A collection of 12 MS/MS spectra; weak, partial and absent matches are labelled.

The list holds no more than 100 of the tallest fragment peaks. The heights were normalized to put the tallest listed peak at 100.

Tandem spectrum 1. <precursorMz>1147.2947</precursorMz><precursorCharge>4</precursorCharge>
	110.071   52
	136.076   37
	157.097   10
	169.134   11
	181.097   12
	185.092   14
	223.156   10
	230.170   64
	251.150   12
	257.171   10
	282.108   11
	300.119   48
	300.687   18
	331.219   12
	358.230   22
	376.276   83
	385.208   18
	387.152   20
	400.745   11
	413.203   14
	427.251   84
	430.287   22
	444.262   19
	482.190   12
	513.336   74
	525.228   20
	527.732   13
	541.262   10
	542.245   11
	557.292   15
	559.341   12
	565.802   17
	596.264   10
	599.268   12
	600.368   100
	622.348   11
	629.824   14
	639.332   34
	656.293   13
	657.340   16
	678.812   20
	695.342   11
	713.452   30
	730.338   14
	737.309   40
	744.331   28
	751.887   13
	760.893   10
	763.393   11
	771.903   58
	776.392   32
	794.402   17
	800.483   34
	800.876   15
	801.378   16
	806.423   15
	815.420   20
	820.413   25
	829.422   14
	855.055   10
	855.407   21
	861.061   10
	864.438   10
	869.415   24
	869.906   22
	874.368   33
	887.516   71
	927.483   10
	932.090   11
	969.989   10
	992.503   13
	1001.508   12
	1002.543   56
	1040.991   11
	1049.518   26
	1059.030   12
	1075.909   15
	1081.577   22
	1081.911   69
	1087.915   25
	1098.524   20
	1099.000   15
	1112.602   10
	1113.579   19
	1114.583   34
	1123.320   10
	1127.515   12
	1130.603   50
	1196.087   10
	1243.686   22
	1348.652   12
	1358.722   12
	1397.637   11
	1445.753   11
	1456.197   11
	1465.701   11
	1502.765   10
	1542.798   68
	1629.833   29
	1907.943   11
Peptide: unknown
Measured neutral mass: 4585.150 Da

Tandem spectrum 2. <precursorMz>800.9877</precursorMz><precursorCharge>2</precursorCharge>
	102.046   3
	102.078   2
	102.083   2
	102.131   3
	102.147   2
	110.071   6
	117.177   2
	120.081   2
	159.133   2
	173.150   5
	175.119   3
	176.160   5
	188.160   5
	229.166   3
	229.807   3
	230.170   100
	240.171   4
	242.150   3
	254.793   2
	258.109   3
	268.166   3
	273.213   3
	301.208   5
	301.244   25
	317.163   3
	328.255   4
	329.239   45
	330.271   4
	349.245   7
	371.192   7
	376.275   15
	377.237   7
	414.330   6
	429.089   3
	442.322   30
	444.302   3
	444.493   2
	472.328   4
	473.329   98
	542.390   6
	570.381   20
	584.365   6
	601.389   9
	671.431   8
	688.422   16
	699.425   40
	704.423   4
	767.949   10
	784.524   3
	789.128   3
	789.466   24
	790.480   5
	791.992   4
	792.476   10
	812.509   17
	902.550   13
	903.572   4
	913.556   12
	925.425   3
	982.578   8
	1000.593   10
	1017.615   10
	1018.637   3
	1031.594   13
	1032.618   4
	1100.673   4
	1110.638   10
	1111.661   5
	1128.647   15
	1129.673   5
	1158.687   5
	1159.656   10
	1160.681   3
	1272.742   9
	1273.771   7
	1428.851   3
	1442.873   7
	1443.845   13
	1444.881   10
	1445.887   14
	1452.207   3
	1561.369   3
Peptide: no confident match
Measured neutral mass: 1599.961 Da

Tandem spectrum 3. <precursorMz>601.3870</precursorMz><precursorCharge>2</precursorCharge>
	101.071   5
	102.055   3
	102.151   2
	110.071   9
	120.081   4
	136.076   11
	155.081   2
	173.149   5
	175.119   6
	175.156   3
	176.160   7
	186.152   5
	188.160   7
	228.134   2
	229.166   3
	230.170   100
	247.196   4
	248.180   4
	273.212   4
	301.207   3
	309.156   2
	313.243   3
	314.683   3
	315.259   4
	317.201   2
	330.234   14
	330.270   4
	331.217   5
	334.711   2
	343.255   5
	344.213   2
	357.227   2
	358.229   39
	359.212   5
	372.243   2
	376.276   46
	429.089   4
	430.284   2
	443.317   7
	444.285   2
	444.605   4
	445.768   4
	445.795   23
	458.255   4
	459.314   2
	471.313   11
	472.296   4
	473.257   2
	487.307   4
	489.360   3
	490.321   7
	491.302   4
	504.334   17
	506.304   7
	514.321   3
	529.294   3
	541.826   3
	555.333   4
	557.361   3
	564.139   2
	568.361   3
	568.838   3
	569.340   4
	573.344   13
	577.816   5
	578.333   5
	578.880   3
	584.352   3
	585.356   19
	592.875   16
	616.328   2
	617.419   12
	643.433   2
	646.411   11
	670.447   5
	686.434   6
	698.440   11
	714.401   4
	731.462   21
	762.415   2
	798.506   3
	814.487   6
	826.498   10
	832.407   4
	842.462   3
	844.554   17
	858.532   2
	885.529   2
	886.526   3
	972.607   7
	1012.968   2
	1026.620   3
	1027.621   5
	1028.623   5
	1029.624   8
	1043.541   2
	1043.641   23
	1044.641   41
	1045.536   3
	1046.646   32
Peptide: unassigned
Measured neutral mass: 1200.759 Da

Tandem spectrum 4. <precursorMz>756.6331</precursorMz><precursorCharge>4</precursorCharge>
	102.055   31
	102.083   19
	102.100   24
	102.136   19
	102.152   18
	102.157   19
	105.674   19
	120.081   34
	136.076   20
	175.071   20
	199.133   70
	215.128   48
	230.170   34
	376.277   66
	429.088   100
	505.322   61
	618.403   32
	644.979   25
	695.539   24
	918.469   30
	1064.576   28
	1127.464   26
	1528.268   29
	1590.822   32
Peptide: (tmt)-DGS(ph)GQMLEIK(tmt)T(ph)VQREDIEK(tmt) [uncertain, 60%]
Measured neutral mass: 3022.503 Da
Fragment matches: 376.277 = y1, 505.322 = y2, 618.403 = y3, 1127.464 = b8, 102.055 = imm. E, 230.170 = intact tag

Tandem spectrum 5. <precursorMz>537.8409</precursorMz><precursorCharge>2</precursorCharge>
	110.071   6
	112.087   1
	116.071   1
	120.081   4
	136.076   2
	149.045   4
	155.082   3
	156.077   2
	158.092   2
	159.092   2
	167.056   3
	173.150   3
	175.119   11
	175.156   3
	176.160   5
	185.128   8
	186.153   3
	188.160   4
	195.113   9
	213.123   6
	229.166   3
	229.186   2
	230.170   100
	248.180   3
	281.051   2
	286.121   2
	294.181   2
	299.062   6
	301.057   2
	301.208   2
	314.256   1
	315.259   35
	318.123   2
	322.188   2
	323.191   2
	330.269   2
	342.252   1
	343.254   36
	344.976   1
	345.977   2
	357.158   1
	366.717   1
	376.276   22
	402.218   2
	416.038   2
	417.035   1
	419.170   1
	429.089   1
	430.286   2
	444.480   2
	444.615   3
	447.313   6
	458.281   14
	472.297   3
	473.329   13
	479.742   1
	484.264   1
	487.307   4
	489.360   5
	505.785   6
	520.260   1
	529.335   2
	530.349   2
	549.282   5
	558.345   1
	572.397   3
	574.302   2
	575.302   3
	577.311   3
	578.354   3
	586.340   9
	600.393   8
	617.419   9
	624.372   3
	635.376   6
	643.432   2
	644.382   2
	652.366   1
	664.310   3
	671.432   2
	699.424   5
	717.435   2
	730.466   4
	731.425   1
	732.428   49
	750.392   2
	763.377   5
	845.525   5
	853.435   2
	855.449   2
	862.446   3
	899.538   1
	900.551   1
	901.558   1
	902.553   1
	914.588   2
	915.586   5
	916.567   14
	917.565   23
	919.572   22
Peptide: no peptide assigned
Measured neutral mass: 1073.667 Da

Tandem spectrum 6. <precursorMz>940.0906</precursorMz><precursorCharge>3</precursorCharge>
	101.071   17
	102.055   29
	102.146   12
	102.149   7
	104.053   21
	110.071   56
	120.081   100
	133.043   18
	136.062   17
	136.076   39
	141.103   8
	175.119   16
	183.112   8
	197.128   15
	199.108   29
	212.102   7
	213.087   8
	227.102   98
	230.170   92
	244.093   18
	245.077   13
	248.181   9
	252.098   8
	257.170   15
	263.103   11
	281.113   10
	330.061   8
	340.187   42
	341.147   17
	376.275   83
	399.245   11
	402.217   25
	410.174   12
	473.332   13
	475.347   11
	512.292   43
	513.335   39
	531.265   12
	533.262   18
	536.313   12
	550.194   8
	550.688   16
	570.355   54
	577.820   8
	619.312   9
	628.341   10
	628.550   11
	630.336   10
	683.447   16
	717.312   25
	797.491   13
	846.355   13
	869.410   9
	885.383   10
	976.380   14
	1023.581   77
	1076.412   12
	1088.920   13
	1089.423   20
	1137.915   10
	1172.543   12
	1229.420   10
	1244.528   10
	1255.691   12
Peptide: no peptide assigned
Measured neutral mass: 2817.250 Da

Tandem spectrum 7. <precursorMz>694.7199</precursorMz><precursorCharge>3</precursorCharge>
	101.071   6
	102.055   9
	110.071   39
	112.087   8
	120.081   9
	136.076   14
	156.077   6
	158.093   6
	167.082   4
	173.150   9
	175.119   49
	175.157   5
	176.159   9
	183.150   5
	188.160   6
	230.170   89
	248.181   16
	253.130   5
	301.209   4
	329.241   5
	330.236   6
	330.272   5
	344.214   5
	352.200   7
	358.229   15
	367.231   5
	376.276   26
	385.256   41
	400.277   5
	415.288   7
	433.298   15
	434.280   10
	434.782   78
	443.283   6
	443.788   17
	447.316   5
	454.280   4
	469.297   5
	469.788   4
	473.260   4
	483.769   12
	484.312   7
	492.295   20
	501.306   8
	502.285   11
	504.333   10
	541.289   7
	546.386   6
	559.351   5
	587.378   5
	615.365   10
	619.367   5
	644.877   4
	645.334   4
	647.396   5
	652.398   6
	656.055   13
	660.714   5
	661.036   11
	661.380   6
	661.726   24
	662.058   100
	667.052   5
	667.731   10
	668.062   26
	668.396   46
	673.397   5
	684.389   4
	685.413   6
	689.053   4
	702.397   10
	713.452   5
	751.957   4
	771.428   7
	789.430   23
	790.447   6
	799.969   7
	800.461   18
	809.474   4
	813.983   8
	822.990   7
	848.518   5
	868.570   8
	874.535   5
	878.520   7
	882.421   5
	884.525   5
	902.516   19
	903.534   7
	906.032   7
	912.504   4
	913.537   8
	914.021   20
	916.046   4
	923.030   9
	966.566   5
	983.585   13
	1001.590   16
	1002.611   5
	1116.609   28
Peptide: none found
Measured neutral mass: 2081.138 Da

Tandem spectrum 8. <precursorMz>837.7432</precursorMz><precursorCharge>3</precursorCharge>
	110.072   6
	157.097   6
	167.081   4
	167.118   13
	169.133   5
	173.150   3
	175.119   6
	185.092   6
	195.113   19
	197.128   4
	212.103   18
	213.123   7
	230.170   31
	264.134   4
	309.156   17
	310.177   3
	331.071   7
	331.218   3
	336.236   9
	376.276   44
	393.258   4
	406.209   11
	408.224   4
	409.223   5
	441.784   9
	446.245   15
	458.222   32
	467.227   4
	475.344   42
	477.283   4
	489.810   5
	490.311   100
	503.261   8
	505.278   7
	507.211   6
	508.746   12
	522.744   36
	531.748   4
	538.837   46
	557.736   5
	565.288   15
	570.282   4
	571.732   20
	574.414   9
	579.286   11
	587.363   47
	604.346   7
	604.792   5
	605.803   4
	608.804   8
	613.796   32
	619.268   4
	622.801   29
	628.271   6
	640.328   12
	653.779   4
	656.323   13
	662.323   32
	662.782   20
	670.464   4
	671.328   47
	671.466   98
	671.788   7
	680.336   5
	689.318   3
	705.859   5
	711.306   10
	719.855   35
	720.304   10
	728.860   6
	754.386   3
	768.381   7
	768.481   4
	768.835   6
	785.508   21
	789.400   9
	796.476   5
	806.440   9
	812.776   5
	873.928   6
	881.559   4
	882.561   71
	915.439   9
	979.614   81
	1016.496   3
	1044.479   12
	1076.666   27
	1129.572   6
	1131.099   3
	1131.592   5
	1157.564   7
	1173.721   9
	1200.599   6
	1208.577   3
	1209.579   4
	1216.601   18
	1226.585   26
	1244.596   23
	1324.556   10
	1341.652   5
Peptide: no reliable match
Measured neutral mass: 2510.208 Da

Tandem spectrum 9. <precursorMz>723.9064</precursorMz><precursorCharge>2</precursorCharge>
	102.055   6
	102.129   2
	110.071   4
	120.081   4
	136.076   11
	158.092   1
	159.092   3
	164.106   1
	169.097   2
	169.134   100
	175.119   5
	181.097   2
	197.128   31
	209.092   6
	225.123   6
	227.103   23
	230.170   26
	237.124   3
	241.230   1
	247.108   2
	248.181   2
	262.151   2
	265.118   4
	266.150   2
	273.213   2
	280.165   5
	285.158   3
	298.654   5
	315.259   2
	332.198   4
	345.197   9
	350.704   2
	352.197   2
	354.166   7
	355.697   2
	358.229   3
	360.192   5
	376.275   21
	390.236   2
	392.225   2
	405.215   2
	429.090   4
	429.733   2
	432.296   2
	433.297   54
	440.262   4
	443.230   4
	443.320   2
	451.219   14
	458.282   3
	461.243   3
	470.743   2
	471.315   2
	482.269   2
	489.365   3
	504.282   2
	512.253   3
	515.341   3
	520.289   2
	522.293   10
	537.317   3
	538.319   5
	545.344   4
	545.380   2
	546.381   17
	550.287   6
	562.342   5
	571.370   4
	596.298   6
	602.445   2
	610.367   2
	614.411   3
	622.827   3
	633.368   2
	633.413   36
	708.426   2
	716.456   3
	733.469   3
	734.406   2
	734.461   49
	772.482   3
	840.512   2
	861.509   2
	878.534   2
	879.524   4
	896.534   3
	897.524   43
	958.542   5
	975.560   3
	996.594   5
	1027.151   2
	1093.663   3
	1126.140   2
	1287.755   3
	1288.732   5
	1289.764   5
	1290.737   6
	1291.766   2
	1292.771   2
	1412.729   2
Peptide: no peptide assigned
Measured neutral mass: 1445.798 Da

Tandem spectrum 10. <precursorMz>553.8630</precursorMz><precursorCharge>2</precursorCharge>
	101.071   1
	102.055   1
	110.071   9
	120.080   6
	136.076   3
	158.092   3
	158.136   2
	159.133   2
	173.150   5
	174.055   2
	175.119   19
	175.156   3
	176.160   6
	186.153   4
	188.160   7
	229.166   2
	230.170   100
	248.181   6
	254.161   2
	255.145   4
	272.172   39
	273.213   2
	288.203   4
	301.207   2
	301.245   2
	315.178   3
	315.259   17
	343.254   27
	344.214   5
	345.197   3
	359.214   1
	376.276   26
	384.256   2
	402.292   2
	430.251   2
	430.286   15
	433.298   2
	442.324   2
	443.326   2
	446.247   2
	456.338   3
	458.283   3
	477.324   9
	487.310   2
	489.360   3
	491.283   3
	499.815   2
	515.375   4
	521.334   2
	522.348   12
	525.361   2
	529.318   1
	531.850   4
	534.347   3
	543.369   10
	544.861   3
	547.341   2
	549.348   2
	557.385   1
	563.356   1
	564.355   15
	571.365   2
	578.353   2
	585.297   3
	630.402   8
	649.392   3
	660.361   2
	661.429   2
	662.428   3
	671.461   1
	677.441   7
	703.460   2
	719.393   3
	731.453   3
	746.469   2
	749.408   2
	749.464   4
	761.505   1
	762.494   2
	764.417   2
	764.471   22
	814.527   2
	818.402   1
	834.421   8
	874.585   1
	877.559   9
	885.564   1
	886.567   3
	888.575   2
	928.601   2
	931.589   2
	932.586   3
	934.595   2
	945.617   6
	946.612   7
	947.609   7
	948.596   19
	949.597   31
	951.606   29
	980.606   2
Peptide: none found
Measured neutral mass: 1105.711 Da

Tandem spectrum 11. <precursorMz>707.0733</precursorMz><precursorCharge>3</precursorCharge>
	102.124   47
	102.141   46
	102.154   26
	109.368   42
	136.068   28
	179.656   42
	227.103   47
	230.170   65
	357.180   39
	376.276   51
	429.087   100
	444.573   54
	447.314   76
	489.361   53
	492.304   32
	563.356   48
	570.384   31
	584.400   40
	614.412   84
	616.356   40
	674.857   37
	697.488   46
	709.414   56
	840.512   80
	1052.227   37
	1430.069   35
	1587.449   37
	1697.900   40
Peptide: no confident match
Measured neutral mass: 2118.198 Da

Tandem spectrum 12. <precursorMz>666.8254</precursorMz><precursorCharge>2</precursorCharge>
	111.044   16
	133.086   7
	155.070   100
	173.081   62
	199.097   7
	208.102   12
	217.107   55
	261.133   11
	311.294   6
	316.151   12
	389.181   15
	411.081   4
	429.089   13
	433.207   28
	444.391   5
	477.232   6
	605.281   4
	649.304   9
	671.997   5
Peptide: unidentified
Measured neutral mass: 1331.636 Da

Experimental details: The specimen is from Rattus norvegicus. The enzyme used for digestion was trypsin. Instrument for these spectra: LTQ Orbitrap Elite.